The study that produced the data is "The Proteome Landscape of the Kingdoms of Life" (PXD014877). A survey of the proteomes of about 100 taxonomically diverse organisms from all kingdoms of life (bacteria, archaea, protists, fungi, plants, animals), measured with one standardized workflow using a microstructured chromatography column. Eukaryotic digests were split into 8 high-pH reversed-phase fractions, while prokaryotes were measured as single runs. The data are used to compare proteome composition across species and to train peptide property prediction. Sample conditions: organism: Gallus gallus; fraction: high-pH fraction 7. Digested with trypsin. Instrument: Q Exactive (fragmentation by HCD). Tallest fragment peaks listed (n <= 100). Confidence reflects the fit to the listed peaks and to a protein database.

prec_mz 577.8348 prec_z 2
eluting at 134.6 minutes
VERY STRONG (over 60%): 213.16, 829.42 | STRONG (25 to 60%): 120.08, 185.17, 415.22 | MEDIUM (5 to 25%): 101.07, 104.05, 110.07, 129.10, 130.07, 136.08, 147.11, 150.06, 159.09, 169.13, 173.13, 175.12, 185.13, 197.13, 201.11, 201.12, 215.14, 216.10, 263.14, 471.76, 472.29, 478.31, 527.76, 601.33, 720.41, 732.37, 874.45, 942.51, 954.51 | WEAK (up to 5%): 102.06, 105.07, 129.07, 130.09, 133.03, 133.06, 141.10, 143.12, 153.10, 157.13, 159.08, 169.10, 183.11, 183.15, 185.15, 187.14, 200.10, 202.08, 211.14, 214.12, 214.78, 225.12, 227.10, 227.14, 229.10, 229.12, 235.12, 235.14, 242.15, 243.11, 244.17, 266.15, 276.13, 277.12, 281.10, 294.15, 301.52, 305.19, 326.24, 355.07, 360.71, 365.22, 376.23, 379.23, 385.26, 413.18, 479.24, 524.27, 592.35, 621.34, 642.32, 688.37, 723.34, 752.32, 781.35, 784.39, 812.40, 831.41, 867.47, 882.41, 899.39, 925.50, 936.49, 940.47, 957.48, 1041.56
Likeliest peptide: IVIPMESPIR
Confidence: 99%
Could also be: none found
Modifications: none
Calculated monoisotopic mass: 1153.6529 Da
Mass error: +1.8 ppm
Explained intensity: 47%
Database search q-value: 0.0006
Observed mass: 1153.655 Da
Order not fixed by the main ion series: I1-V2
Ion assignments:
829.42 y7
213.16 b2
185.17 a2
415.22 y7++
942.51 y8
104.05 immonium M
175.12 y1
601.33 y5
732.37 y6
472.29 y4
201.11 internal-PM-CO
471.76 y8++
102.06 immonium E
867.47 b8
385.26 y3
229.10 internal-PM
183.15 internal-IP-CO
211.14 internal-IP
812.40 y7-NH3
326.24 b3